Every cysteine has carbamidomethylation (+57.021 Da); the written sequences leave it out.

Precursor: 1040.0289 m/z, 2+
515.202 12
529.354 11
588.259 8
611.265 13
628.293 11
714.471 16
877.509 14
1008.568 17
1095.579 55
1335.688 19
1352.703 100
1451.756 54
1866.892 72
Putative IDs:
1) VIGDNEVEQSMYGQLVLGK (prob. 90%)
PTMs: none
Precursor error: +3.8 ppm
Explained intensity: 88%
Backbone bonds with an ion: 6 of 18
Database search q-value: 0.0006
Neutral mass: 2078.043 Da
Explained peaks: y8 at 877.51, y9 at 1008.57, y10 at 1095.58, y12 at 1352.70, y13 at 1451.76, y17 at 1866.89, b6 at 628.29, y12-17 at 1335.69, b6-17 at 611.27

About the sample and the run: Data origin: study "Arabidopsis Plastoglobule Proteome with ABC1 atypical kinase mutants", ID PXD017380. Material from Arabidopsis thaliana was analysed. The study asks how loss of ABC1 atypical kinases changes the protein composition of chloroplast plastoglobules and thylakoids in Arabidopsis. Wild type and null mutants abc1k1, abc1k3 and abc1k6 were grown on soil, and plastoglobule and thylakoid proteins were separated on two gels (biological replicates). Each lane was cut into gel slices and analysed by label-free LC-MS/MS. Sample details: strain: Col-0; time: 2.5 weeks growth; medium: soil, 16 hour photoperiod. The protease here was trypsin. What were the spectra measured on? Q Exactive.